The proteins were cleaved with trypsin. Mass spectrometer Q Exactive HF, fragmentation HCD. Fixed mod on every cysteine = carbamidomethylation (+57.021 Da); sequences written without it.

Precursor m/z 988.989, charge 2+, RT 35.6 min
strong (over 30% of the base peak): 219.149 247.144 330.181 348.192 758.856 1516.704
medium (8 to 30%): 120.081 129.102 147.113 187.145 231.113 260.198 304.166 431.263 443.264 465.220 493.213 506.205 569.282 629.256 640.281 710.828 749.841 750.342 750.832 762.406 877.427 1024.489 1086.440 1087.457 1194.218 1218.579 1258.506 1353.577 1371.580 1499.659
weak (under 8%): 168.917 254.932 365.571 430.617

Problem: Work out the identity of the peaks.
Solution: {"imm. F": 120.081, "y1-H2O": 129.102, "y1": 147.113, "a2": 219.149, "b2": 247.144, "y2": 260.198, "b3-H2O": 330.181, "b3": 348.192, "y4": 431.263, "b4-H2O": 443.264, "int(PSNGH)": 493.213, "int(PSNGHF)": 640.281, "y14-H2O++": 749.841, "y14-NH3++": 750.342, "y14++": 758.856, "y7": 762.406, "y8": 877.427, "y9": 1024.489, "y11": 1218.579, "y14": 1516.704}

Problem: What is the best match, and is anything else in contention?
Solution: VFTIPSNGHFDTTEGNIK
P(correct): 0.99

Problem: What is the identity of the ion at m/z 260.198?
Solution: The peak at m/z 260.198 is the ion y2, which here means the last 2 residues (IK), charge 1+.

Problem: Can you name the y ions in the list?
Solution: y1, y2, y4, y7, y8, y9, y11 and y14.

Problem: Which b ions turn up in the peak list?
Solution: b2 and b3.